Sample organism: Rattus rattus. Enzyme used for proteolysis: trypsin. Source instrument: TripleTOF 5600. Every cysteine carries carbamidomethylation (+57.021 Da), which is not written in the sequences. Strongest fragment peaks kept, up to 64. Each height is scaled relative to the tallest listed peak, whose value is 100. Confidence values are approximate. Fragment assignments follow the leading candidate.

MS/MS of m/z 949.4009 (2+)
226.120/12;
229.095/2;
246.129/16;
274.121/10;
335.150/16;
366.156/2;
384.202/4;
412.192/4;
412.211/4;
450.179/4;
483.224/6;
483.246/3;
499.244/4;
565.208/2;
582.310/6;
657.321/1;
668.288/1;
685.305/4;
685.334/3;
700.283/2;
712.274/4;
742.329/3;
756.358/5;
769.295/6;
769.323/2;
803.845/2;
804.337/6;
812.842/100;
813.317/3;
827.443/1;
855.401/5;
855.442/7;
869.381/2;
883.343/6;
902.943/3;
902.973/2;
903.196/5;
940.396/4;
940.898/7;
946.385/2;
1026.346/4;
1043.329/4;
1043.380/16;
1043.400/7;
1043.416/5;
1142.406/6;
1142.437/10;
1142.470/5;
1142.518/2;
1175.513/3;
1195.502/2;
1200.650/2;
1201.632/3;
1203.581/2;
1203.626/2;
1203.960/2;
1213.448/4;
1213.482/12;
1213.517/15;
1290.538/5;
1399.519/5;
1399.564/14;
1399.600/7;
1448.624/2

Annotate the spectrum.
{"y2": 335.150, "y3": 450.179, "y4": 565.208, "y5": 712.274, "y6": 769.295, "y7": 883.343, "y8": 1043.380, "y9": 1142.437, "y10": 1213.482, "y11": 1399.564, "y11²⁺": 700.283, "y13²⁺": 812.842, "y14²⁺": 869.381, "b2": 274.121, "b4": 499.244, "b5": 685.305, "b6": 756.358, "b12": 1448.624, "y8-NH3": 1026.346, "y13-H2O²⁺": 803.845, "y13-NH3²⁺": 804.337, "b5-NH3": 668.288, "a2": 246.129, "a5": 657.321, "precursor-H2O²⁺": 940.396, "precursor-NH3²⁺": 940.898, "PQ internal": 226.120, "PQWAV internal": 582.310}

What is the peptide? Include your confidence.
CIPQWAVCNGFDDCR (prob. 99%)